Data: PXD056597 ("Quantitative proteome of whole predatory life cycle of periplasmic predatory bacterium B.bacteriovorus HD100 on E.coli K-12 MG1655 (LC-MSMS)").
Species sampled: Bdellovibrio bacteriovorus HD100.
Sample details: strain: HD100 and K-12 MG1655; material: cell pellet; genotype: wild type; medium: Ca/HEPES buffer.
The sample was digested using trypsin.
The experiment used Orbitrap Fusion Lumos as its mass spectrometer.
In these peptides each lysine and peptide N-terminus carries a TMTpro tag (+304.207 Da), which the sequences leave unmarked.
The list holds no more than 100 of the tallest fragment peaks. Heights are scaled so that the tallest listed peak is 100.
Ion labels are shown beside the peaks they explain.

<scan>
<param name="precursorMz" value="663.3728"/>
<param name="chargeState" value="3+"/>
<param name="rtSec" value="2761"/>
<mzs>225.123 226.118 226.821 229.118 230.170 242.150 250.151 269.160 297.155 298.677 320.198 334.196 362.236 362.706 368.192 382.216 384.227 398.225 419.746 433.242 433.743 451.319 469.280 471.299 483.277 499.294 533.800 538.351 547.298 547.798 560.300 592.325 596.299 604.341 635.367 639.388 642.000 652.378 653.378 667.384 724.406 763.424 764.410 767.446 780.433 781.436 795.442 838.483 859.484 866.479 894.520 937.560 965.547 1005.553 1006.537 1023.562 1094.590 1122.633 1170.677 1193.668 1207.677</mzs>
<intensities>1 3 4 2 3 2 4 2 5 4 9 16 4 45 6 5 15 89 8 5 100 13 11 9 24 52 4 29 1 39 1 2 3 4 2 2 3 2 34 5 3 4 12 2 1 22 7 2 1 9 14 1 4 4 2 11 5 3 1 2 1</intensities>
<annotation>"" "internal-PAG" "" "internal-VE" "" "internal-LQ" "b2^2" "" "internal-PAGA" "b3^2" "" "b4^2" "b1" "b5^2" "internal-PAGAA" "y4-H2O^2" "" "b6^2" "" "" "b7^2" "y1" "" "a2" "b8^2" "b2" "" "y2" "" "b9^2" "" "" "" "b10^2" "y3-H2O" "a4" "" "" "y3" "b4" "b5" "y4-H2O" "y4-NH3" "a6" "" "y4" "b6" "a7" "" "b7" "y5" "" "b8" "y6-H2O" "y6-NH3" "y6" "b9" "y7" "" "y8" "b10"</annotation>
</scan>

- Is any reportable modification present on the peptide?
  None to report.

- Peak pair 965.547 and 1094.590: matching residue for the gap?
  The gap comes to 129.043. The residue that fits is glutamate (E), residue mass 129.043.

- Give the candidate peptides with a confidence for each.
  GHPAGAAVELQDSK, probability 0.99

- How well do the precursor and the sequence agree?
  That is an error of -0.9 ppm, since the calculated m/z is 663.3734.

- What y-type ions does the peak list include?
  y1, y2, y3, y4, y5, y6, y7 and y8.

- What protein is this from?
  SAM-dependent methyltransferase (Bd3292, Q6MI77), residues 33 to 46.